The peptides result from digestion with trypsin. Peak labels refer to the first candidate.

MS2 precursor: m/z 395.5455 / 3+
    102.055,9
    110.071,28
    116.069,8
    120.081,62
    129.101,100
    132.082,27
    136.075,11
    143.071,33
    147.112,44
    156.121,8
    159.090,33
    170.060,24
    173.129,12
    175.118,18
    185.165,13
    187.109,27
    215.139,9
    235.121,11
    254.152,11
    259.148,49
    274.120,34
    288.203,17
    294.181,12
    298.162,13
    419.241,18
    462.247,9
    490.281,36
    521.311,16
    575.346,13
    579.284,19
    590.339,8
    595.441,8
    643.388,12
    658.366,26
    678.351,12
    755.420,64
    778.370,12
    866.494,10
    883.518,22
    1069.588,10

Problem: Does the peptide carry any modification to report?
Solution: No, none.

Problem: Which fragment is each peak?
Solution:
129.101  y1-H2O
755.420  y6
120.081  imm F
147.112  y1
274.120  a2
159.090  imm W
110.071  imm H
658.366  y5
883.518  y7
521.311  y4
778.370  b6
294.181  y2
235.121  int PH
1069.588  y8
866.494  y7-NH3
462.247  int PHNL

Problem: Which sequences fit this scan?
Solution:
- DWKPHNLFK (99%)

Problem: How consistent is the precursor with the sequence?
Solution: Using the theoretical m/z of 395.5452, one obtains an error of +0.7 ppm.

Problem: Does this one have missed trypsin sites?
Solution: None.